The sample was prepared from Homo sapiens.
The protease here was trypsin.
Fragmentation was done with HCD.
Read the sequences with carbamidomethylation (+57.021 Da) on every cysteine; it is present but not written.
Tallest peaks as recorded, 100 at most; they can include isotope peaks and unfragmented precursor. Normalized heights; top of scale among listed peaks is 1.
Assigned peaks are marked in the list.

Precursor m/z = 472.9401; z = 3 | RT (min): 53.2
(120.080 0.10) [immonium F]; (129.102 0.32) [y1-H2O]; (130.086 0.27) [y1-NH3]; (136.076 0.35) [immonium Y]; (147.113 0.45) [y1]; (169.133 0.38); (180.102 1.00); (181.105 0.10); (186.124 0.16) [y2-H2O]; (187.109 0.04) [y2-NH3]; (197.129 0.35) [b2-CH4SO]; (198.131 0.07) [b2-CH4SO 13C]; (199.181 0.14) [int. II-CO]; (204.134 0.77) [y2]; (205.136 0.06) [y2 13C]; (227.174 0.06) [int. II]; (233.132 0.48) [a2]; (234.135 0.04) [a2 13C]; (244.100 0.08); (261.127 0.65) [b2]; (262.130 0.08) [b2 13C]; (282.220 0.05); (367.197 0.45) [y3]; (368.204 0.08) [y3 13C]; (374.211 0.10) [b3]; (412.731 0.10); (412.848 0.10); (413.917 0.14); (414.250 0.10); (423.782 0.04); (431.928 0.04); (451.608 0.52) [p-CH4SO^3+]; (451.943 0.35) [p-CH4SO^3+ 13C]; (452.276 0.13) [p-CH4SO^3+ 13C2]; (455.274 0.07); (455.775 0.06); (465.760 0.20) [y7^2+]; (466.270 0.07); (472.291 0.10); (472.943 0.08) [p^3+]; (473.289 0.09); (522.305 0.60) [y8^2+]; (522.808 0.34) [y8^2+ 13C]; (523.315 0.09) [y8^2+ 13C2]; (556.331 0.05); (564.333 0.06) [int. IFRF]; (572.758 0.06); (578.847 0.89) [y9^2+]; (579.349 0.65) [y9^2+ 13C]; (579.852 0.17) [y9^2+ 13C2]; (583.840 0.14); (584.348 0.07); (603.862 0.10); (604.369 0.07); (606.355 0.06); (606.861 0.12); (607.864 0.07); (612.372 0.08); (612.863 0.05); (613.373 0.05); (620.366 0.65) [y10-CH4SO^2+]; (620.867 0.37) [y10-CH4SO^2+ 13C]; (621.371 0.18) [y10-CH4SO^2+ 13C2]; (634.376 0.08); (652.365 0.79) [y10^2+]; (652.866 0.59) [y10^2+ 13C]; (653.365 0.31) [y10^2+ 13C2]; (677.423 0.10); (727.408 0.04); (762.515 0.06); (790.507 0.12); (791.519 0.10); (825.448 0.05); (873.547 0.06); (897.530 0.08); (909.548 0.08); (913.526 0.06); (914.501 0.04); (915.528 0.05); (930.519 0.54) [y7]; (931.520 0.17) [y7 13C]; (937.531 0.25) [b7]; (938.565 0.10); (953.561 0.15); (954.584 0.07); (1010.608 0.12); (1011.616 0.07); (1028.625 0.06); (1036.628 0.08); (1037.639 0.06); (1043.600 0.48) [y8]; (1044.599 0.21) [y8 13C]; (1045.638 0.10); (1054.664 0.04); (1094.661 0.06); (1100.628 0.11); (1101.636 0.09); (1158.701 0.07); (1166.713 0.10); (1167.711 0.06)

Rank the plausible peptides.
1. IM[+15.9949]IIFRFIYGK (prob. 0.99)

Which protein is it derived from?
Cullin-4B (CUL4B, Q13620), residues 590 to 600.